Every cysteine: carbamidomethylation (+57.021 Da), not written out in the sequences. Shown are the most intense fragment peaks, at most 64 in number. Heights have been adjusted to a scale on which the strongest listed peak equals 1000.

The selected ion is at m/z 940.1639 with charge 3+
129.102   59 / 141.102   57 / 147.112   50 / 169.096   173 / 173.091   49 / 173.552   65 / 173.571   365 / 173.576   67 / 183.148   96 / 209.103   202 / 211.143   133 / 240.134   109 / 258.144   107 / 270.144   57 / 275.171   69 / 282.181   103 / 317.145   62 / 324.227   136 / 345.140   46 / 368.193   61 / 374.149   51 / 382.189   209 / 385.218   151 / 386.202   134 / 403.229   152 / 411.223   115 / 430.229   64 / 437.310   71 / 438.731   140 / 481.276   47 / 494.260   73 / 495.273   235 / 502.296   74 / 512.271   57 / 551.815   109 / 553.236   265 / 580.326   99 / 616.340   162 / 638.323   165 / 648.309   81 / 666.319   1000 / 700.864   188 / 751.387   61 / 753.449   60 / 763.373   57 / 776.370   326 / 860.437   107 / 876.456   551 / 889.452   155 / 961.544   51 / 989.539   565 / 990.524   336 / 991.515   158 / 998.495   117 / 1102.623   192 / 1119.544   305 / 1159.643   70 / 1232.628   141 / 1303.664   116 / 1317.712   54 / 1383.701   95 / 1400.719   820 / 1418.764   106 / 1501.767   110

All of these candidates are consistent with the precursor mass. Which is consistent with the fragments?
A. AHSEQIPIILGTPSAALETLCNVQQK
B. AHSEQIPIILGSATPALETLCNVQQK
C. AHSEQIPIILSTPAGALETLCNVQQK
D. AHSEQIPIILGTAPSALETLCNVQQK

B, namely AHSEQIPIILGSATPALETLCNVQQK.

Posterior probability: 99%
Peaks accounted for:
129.10: y1-H2O
141.10: int. PA-CO
147.11: y1
169.10: int. PA
173.09: int. AT
183.15: int. IP-CO
209.10: b2
211.14: int. IP
258.14: y2-NH3
270.14: int. ATP
275.17: y2
282.18: int. PAL
317.15: int. GSAT
324.23: int. IPI
345.14: int. SEQ
374.15: int. CNV
382.19: b7 2+
385.22: y3-H2O
386.20: y3-NH3
403.23: y3
411.22: int. PALE
437.31: int. IPII
438.73: b8 2+
495.27: b9 2+
502.30: y4
512.27: int. PALET
551.82: b10 2+
553.24: b5
580.33: b11 2+
616.34: y5
638.32: a6
648.31: b6-H2O
666.32: b6
700.86: y12 2+
751.39: y13 2+
763.37: b7
776.37: y6
876.46: b8
889.45: y7
961.54: a9
989.54: b9
1102.62: b10
1119.54: y9
1159.64: b11
1232.63: y10
1303.66: y11
1317.71: b13
1383.70: y12-NH3
1400.72: y12
1418.76: b14
1501.77: y13